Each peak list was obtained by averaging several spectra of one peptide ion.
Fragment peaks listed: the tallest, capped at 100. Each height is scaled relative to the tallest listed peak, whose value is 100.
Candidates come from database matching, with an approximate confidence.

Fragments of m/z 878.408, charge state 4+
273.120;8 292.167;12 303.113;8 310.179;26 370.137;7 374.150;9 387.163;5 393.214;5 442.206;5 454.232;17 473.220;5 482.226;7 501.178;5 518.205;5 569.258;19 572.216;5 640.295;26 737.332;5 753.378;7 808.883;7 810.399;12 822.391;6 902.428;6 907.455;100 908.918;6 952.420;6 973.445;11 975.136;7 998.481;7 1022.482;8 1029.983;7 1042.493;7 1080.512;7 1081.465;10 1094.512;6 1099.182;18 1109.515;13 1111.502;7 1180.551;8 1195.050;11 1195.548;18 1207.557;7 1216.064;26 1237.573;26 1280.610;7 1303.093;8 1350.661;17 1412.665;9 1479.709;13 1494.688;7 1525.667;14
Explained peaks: 310.18 -> y(2) | 482.23 -> y(4) | 569.26 -> y(5) | 640.30 -> y(6) | 753.38 -> y(7) | 810.40 -> y(8) | 907.46 -> y(9) | 454.23 -> y(9)(2+) | 1022.48 -> y(10) | 1109.52 -> y(11) | 1180.55 -> y(12) | 1237.57 -> y(13) | 1350.66 -> y(14) | 1479.71 -> y(15) | 808.88 -> y(16)(2+) | 1216.06 -> y(23)(2+) | 998.48 -> y(28)(3+) | 1099.18 -> y(31)(3+) | 273.12 -> b(3) | 387.16 -> b(4) | 518.21 -> b(5) | 952.42 -> b(9) | 1080.51 -> b(10) | 292.17 -> y(2)-18 | 1207.56 -> y(23)-17(2+) | 370.14 -> b(4)-17 | 501.18 -> b(5)-17 | 572.22 -> b(6)-17 | 303.11 -> internal GNM | 374.15 -> internal GNMA | 393.21 -> internal TYK
Match: SQGNMAVTYKPLSDSEWHELGASDPGLASGDYK - 99%
PTMs: none
Formula: C152H228N40O54S
Order not fixed by the main ion series: S1-Q2, A6-Y9, P11-W17, G30-D31, Y32-K33

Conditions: Sample source (organism): Escherichia coli. The spectra were recorded with HCD fragmentation.